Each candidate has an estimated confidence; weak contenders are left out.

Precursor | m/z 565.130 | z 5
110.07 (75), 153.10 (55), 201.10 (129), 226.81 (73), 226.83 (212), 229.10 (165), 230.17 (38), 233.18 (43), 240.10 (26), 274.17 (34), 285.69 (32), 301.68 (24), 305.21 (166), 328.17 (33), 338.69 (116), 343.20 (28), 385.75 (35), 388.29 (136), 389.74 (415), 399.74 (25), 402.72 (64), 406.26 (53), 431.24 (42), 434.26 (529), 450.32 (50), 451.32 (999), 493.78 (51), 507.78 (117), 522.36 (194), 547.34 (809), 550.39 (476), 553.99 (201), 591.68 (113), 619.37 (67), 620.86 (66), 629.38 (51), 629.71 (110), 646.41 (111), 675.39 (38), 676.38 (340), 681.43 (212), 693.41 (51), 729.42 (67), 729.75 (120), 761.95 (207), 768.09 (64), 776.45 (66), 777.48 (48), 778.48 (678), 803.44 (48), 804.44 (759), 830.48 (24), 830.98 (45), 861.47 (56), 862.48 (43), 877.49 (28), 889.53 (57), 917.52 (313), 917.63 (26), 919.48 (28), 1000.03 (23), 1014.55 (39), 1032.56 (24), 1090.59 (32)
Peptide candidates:
1. (tmtpro)-EIVSELDK(tmtpro)HIIGQDNAK(tmtpro) 99%
Modifications: a TMTpro tag on the N-terminus, a TMTpro tag on K8 and a TMTpro tag on K17 | Chemical formula: C106[13C]21H212N26[15N]6O38 | Cleavages seen: 12 of 16 | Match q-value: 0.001 | Measured neutral mass: 2820.614 Da | Stretches of unproven order: S4-E5, L6-D7, G12-D14
What each peak is:
- 110.07: imm(H)
- 305.21: tag ion
- 406.26: a1
- 434.26: b1
- 451.32: y1
- 522.36: y2
- 547.34: b2
- 553.99: b9³⁺
- 591.68: b10³⁺
- 619.37: y3-NH3
- 629.38: b11³⁺
- 629.71: b11³⁺ M+1
- 646.41: b3
- 729.42: b14³⁺
- 729.75: b14³⁺ M+1
- 761.95: b8²⁺
- 830.48: b9²⁺
- 830.98: b9²⁺ M+1
- 862.48: b5
- 919.48: y6-NH3
- 1032.56: y7-NH3
- 1090.59: b7

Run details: Proteolysis was carried out with trypsin. For these measurements the instrument was Orbitrap Fusion Lumos.